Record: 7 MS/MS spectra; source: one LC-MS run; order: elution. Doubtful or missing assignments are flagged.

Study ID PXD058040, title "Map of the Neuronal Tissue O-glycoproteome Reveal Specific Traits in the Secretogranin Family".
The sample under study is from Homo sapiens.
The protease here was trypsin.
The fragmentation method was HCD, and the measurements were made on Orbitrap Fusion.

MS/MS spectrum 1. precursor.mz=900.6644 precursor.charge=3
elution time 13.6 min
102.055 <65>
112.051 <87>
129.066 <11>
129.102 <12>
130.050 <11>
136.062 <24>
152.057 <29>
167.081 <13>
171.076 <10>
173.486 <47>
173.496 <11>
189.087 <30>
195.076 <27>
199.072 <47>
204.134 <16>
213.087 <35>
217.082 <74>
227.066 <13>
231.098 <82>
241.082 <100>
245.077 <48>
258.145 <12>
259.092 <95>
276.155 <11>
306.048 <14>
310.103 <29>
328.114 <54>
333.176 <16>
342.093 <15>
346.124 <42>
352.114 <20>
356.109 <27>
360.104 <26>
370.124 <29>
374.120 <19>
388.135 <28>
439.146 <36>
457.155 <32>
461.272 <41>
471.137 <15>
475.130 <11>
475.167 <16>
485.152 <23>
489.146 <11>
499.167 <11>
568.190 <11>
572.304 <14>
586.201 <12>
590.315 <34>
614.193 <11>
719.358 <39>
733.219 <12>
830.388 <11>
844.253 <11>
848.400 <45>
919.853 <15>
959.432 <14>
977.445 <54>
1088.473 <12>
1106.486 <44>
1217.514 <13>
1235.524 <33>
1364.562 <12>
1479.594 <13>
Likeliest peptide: EESEEEEDEDDEEEEEEEK[Carbamidomethyl]EK (favoured, 65%) / EESEEEEDEDDEEEEEEEKEK[Carbamidomethyl] (outside chance, 5%) / none of these (outside chance, 30%)
Measured neutral mass: 2698.971 Da
Peak assignments (first sequence):
102.055 <65> = a1
112.051 <87> = none
129.066 <11> = none
129.102 <12> = y1-H2O
130.050 <11> = none
136.062 <24> = none
152.057 <29> = none
167.081 <13> = none
171.076 <10> = none
173.486 <47> = none
173.496 <11> = none
189.087 <30> = int ES-CO
195.076 <27> = none
199.072 <47> = int ES-H2O
204.134 <16> = none
213.087 <35> = none
217.082 <74> = int ES
227.066 <13> = int ED-H2O
231.098 <82> = a2
241.082 <100> = b2-H2O
245.077 <48> = int ED
258.145 <12> = y2-H2O
259.092 <95> = b2
276.155 <11> = y2
306.048 <14> = none
310.103 <29> = none
328.114 <54> = b3-H2O
333.176 <16> = none
342.093 <15> = int DED-H2O
346.124 <42> = b3
352.114 <20> = none
356.109 <27> = int EED-H2O
360.104 <26> = int DED
370.124 <29> = int EEE-H2O
374.120 <19> = int EED
388.135 <28> = int EEE
439.146 <36> = none
457.155 <32> = b4-H2O
461.272 <41> = y3
471.137 <15> = none
475.130 <11> = int DEDD
475.167 <16> = b4
485.152 <23> = none
489.146 <11> = int EDED
499.167 <11> = none
568.190 <11> = none
572.304 <14> = y4-H2O
586.201 <12> = b5-H2O
590.315 <34> = y4
614.193 <11> = none
719.358 <39> = y5
733.219 <12> = none
830.388 <11> = y6-H2O
844.253 <11> = none
848.400 <45> = y6
919.853 <15> = y14 2+
959.432 <14> = y7-H2O
977.445 <54> = y7
1088.473 <12> = y8-H2O
1106.486 <44> = y8
1217.514 <13> = y9-H2O
1235.524 <33> = y9
1364.562 <12> = y10
1479.594 <13> = y11

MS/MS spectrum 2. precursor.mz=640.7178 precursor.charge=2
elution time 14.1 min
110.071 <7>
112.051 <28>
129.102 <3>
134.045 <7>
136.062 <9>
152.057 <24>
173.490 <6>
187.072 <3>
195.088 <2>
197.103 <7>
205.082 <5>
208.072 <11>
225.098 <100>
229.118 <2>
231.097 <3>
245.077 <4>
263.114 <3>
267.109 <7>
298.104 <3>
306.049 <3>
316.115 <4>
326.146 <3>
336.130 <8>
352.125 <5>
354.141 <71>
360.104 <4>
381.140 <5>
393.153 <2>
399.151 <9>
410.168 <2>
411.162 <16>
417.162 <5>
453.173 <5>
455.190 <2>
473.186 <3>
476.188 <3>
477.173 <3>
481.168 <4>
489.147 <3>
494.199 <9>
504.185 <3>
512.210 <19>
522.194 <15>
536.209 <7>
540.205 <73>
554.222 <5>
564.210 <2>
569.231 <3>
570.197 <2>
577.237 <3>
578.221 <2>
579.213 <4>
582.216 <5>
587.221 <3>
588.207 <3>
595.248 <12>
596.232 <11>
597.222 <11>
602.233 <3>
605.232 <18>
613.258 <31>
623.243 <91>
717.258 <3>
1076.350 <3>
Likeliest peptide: LDEDEDEDDAD (probable, 90%)
Calculated monoisotopic mass: 1279.4212 Da
Protein: Zinc finger Ran-binding domain-containing protein 2 (ZRANB2, O95218)
Position in protein: 169-179
Measured neutral mass: 1279.421 Da
Termini: one end was not made by the enzyme
Order taken from the database: L1-D2, E3-D4, E7-D9
Peak assignments:
110.071 <7> = none
112.051 <28> = none
129.102 <3> = none
134.045 <7> = y1
136.062 <9> = none
152.057 <24> = none
173.490 <6> = none
187.072 <3> = y2-H2O
195.088 <2> = none
197.103 <7> = none
205.082 <5> = y2
208.072 <11> = none
225.098 <100> = none
229.118 <2> = b2
231.097 <3> = none
245.077 <4> = none
263.114 <3> = none
267.109 <7> = none
298.104 <3> = none
306.049 <3> = none
316.115 <4> = none
326.146 <3> = none
336.130 <8> = none
352.125 <5> = none
354.141 <71> = none
360.104 <4> = none
381.140 <5> = none
393.153 <2> = none
399.151 <9> = none
410.168 <2> = none
411.162 <16> = none
417.162 <5> = none
453.173 <5> = none
455.190 <2> = none
473.186 <3> = b4
476.188 <3> = none
477.173 <3> = none
481.168 <4> = none
489.147 <3> = none
494.199 <9> = none
504.185 <3> = none
512.210 <19> = none
522.194 <15> = none
536.209 <7> = none
540.205 <73> = none
554.222 <5> = none
564.210 <2> = none
569.231 <3> = none
570.197 <2> = none
577.237 <3> = none
578.221 <2> = none
579.213 <4> = none
582.216 <5> = none
587.221 <3> = none
588.207 <3> = none
595.248 <12> = none
596.232 <11> = none
597.222 <11> = none
602.233 <3> = b5
605.232 <18> = none
613.258 <31> = none
623.243 <91> = none
717.258 <3> = b6
1076.350 <3> = b9

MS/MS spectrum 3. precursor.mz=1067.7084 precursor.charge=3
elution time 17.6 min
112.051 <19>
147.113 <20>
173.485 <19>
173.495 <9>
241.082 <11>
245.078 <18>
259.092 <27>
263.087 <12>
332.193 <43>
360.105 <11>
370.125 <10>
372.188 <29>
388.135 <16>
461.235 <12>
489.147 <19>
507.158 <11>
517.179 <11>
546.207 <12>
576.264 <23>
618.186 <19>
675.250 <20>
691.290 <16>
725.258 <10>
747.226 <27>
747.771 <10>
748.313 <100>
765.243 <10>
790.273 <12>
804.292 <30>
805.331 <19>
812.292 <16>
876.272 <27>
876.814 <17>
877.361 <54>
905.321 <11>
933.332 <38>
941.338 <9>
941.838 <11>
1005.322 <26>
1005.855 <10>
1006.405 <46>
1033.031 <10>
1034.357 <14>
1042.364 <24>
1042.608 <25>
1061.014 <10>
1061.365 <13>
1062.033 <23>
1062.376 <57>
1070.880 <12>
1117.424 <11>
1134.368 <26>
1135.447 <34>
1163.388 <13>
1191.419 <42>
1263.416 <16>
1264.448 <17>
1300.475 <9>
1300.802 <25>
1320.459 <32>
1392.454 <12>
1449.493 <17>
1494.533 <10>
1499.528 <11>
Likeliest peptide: [Carbamidomethyl]-TEEEEEEEEEEEEDDEEEEGDDEGQK (favoured, 70%) / none of these (outside chance, 30%)
Measured neutral mass: 3200.103 Da
Peak assignments:
112.051 <19> = none
147.113 <20> = y1
173.485 <19> = none
173.495 <9> = none
241.082 <11> = int EE-H2O
245.078 <18> = int ED
259.092 <27> = int EE
263.087 <12> = none
332.193 <43> = y3
360.105 <11> = int EDD
370.125 <10> = int EEE-H2O
372.188 <29> = none
388.135 <16> = int EEE
461.235 <12> = y4
489.147 <19> = int EEDD
507.158 <11> = none
517.179 <11> = int EEEE
546.207 <12> = b4
576.264 <23> = y5
618.186 <19> = none
675.250 <20> = b5
691.290 <16> = y6
725.258 <10> = none
747.226 <27> = none
747.771 <10> = y13 2+
748.313 <100> = y7
765.243 <10> = none
790.273 <12> = none
804.292 <30> = b6
805.331 <19> = none
812.292 <16> = y14 2+
876.272 <27> = none
876.814 <17> = y15 2+
877.361 <54> = y8
905.321 <11> = none
933.332 <38> = b7
941.338 <9> = y16 2+
941.838 <11> = y16 2+ isotope
1005.322 <26> = none
1005.855 <10> = y17 2+
1006.405 <46> = y9
1033.031 <10> = none
1034.357 <14> = none
1042.364 <24> = none
1042.608 <25> = none
1061.014 <10> = none
1061.365 <13> = y18-H2O 2+
1062.033 <23> = p-NH3 3+
1062.376 <57> = b8
1070.880 <12> = none
1117.424 <11> = y10-H2O
1134.368 <26> = none
1135.447 <34> = y10
1163.388 <13> = none
1191.419 <42> = b9
1263.416 <16> = none
1264.448 <17> = none
1300.475 <9> = none
1300.802 <25> = none
1320.459 <32> = b10
1392.454 <12> = none
1449.493 <17> = b11
1494.533 <10> = y13
1499.528 <11> = none

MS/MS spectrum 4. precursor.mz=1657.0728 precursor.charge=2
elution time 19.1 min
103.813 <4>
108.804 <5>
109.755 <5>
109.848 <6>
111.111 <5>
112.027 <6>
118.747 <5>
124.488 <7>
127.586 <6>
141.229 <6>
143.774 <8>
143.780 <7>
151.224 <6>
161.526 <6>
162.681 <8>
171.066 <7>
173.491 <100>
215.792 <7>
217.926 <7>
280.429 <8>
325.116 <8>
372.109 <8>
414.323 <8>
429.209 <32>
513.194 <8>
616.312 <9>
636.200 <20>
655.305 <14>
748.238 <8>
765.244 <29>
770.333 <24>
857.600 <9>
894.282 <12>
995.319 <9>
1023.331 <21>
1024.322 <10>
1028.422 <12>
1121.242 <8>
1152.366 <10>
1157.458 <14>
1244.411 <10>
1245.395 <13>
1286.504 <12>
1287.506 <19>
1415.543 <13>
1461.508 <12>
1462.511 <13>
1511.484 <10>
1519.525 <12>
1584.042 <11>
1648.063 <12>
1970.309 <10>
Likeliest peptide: [Carbamidomethyl]-KNEPEDEEEEEEEEDEDEEEEDEDEE (uncertain, 55%) / K[Carbamidomethyl]NEPEDEEEEEEEEDEDEEEEDEDEE (outside chance, 15%) / none of these (outside chance, 30%)
Measured neutral mass: 3312.131 Da
Peak assignments (first sequence):
103.813 <4> = none
108.804 <5> = none
109.755 <5> = none
109.848 <6> = none
111.111 <5> = none
112.027 <6> = none
118.747 <5> = none
124.488 <7> = none
127.586 <6> = none
141.229 <6> = none
143.774 <8> = none
143.780 <7> = none
151.224 <6> = none
161.526 <6> = none
162.681 <8> = none
171.066 <7> = none
173.491 <100> = none
215.792 <7> = none
217.926 <7> = none
280.429 <8> = none
325.116 <8> = none
372.109 <8> = none
414.323 <8> = none
429.209 <32> = b3
513.194 <8> = none
616.312 <9> = none
636.200 <20> = y5
655.305 <14> = b5
748.238 <8> = none
765.244 <29> = y6
770.333 <24> = b6
857.600 <9> = none
894.282 <12> = y7
995.319 <9> = none
1023.331 <21> = y8
1024.322 <10> = none
1028.422 <12> = b8
1121.242 <8> = none
1152.366 <10> = y9
1157.458 <14> = b9
1244.411 <10> = none
1245.395 <13> = none
1286.504 <12> = b10
1287.506 <19> = b10 isotope
1415.543 <13> = b11
1461.508 <12> = b23 2+
1462.511 <13> = none
1511.484 <10> = y12
1519.525 <12> = none
1584.042 <11> = none
1648.063 <12> = p-H2O 2+
1970.309 <10> = none

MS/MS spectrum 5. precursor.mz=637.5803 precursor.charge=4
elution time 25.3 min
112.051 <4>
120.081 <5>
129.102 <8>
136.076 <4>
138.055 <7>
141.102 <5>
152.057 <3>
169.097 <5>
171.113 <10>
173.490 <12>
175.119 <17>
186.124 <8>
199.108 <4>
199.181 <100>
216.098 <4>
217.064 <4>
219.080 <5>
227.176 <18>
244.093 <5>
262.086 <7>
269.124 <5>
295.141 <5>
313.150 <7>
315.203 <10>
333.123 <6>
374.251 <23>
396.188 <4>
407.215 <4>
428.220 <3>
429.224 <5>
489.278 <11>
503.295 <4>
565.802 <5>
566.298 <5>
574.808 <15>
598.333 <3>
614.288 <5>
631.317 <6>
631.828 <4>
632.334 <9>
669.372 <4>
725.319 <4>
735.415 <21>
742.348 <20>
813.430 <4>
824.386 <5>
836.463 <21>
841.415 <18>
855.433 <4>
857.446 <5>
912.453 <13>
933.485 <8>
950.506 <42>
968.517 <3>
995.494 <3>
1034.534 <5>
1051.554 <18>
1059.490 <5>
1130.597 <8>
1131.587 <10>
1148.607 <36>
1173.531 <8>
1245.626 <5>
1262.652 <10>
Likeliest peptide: LIGDAAK[Carbamidomethyl]NQVAM[Oxidation]NPTNTVFDAKR (outside chance, 35%) / [Carbamidomethyl]-LIGDAAKNQVAM[Oxidation]NPTNTVFDAKR (outside chance, 20%) / none of these (uncertain, 45%)
Measured neutral mass: 2546.292 Da
Peak assignments (first sequence):
112.051 <4> = none
120.081 <5> = immonium F
129.102 <8> = none
136.076 <4> = none
138.055 <7> = none
141.102 <5> = none
152.057 <3> = none
169.097 <5> = none
171.113 <10> = int IG
173.490 <12> = none
175.119 <17> = y1
186.124 <8> = none
199.108 <4> = int PT
199.181 <100> = a2
216.098 <4> = int TN
217.064 <4> = none
219.080 <5> = int AM[Oxidation]
227.176 <18> = b2
244.093 <5> = int GDA
262.086 <7> = int M[Oxidation]N
269.124 <5> = none
295.141 <5> = int NPT-H2O
313.150 <7> = int NPT
315.203 <10> = none
333.123 <6> = int AM[Oxidation]N
374.251 <23> = y3
396.188 <4> = none
407.215 <4> = none
428.220 <3> = none
429.224 <5> = none
489.278 <11> = y4
503.295 <4> = none
565.802 <5> = y10-H2O 2+
566.298 <5> = y10-NH3 2+
574.808 <15> = y10 2+
598.333 <3> = none
614.288 <5> = none
631.317 <6> = none
631.828 <4> = y11 2+
632.334 <9> = none
669.372 <4> = none
725.319 <4> = none
735.415 <21> = y6
742.348 <20> = none
813.430 <4> = none
824.386 <5> = none
836.463 <21> = y7
841.415 <18> = none
855.433 <4> = none
857.446 <5> = none
912.453 <13> = none
933.485 <8> = y8-NH3
950.506 <42> = y8
968.517 <3> = b9
995.494 <3> = y17-NH3 2+
1034.534 <5> = y9-NH3
1051.554 <18> = y9
1059.490 <5> = none
1130.597 <8> = y10-H2O
1131.587 <10> = y10-NH3
1148.607 <36> = y10
1173.531 <8> = none
1245.626 <5> = y11-NH3
1262.652 <10> = y11

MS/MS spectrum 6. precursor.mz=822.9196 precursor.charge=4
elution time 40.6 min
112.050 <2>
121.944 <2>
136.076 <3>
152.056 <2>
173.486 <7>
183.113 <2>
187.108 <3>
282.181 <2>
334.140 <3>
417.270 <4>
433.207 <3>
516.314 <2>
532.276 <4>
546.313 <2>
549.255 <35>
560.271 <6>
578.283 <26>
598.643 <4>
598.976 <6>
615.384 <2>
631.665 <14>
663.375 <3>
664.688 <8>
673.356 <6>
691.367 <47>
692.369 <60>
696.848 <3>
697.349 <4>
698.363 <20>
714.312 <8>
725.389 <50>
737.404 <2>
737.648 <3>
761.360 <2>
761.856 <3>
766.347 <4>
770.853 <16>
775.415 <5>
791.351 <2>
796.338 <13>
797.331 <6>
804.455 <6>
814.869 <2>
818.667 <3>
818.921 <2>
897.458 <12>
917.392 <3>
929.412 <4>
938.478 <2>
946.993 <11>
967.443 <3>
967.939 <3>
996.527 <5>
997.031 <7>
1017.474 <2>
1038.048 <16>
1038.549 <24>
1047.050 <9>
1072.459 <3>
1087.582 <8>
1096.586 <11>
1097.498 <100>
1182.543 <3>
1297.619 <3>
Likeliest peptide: M[Oxidation]K[Carbamidomethyl]EIAEAYLGKTVTNAVVTVPAYFNDSQR (outside chance, 10%) / M[Oxidation]KEIAEAYLGK[Carbamidomethyl]TVTNAVVTVPAYFNDSQR (outside chance, 10%) / [Carbamidomethyl]-M[Oxidation]KEIAEAYLGKTVTNAVVTVPAYFNDSQR (outside chance, 5%) / none of these (favoured, 75%)
Measured neutral mass: 3287.649 Da
Peak assignments (first sequence):
112.050 <2> = none
121.944 <2> = none
136.076 <3> = immonium Y
152.056 <2> = none
173.486 <7> = none
183.113 <2> = none
187.108 <3> = none
282.181 <2> = none
334.140 <3> = none
417.270 <4> = none
433.207 <3> = none
516.314 <2> = none
532.276 <4> = none
546.313 <2> = none
549.255 <35> = y9 2+
560.271 <6> = none
578.283 <26> = none
598.643 <4> = b16 3+
598.976 <6> = b16 3+ isotope
615.384 <2> = none
631.665 <14> = b17 3+
663.375 <3> = none
664.688 <8> = b18 3+
673.356 <6> = none
691.367 <47> = none
692.369 <60> = none
696.848 <3> = none
697.349 <4> = none
698.363 <20> = b19 3+
714.312 <8> = none
725.389 <50> = none
737.404 <2> = none
737.648 <3> = none
761.360 <2> = none
761.856 <3> = none
766.347 <4> = y6
770.853 <16> = none
775.415 <5> = none
791.351 <2> = none
796.338 <13> = none
797.331 <6> = none
804.455 <6> = none
814.869 <2> = none
818.667 <3> = p-NH3 4+
818.921 <2> = p-NH3 4+ isotope
897.458 <12> = b16 2+
917.392 <3> = none
929.412 <4> = y7
938.478 <2> = b17-NH3 2+
946.993 <11> = b17 2+
967.443 <3> = none
967.939 <3> = none
996.527 <5> = b18 2+
997.031 <7> = b18 2+ isotope
1017.474 <2> = none
1038.048 <16> = b19-H2O 2+
1038.549 <24> = b19-H2O 2+ isotope
1047.050 <9> = b19 2+
1072.459 <3> = none
1087.582 <8> = b20-H2O 2+
1096.586 <11> = b20 2+
1097.498 <100> = y9
1182.543 <3> = none
1297.619 <3> = y11

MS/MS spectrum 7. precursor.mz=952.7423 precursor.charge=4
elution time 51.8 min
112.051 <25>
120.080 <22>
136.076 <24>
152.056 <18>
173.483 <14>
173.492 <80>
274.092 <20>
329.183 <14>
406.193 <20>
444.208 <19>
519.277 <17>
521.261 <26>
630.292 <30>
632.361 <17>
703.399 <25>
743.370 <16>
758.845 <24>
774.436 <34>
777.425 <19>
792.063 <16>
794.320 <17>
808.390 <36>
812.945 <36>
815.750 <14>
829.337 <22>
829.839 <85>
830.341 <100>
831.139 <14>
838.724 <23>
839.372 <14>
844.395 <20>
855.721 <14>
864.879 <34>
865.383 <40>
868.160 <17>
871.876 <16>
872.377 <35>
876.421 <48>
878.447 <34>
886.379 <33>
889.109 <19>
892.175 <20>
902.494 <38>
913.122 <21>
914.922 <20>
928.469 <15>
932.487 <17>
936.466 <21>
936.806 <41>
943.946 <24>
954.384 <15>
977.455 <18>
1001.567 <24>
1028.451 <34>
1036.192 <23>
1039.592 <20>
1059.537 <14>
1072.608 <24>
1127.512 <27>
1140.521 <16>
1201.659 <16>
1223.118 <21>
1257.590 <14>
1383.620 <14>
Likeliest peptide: LLQDFFN[Deamidated]GKELNKSINPDEAVAYGAAVQAAILSGDK (uncertain, 45%) / LLQDFFNGKELNKSIN[Deamidated]PDEAVAYGAAVQAAILSGDK (outside chance, 20%) / LLQDFFNGKELN[Deamidated]KSINPDEAVAYGAAVQAAILSGDK (outside chance, 20%) / none of these (outside chance, 15%)
Protein: Heat shock cognate 71 kDa protein (HSPA8, P11142)
Position in protein: 349-384
Measured neutral mass: 3806.940 Da
Peak assignments (first sequence):
112.051 <25> = none
120.080 <22> = immonium F
136.076 <24> = immonium Y
152.056 <18> = none
173.483 <14> = none
173.492 <80> = none
274.092 <20> = none
329.183 <14> = none
406.193 <20> = y4
444.208 <19> = none
519.277 <17> = y5
521.261 <26> = none
630.292 <30> = none
632.361 <17> = y6
703.399 <25> = y7
743.370 <16> = none
758.845 <24> = none
774.436 <34> = y8
777.425 <19> = none
792.063 <16> = b21 3+
794.320 <17> = none
808.390 <36> = none
812.945 <36> = none
815.750 <14> = b22 3+
829.337 <22> = none
829.839 <85> = none
830.341 <100> = none
831.139 <14> = none
838.724 <23> = none
839.372 <14> = none
844.395 <20> = none
855.721 <14> = none
864.879 <34> = none
865.383 <40> = none
868.160 <17> = none
871.876 <16> = none
872.377 <35> = none
876.421 <48> = none
878.447 <34> = none
886.379 <33> = none
889.109 <19> = b24 3+
892.175 <20> = none
902.494 <38> = y9
913.122 <21> = none
914.922 <20> = none
928.469 <15> = none
932.487 <17> = none
936.466 <21> = b26 3+
936.806 <41> = b26 3+ isotope
943.946 <24> = none
954.384 <15> = none
977.455 <18> = none
1001.567 <24> = y10
1028.451 <34> = none
1036.192 <23> = none
1039.592 <20> = none
1059.537 <14> = b30 3+
1072.608 <24> = y11
1127.512 <27> = none
1140.521 <16> = none
1201.659 <16> = none
1223.118 <21> = b22 2+
1257.590 <14> = none
1383.620 <14> = none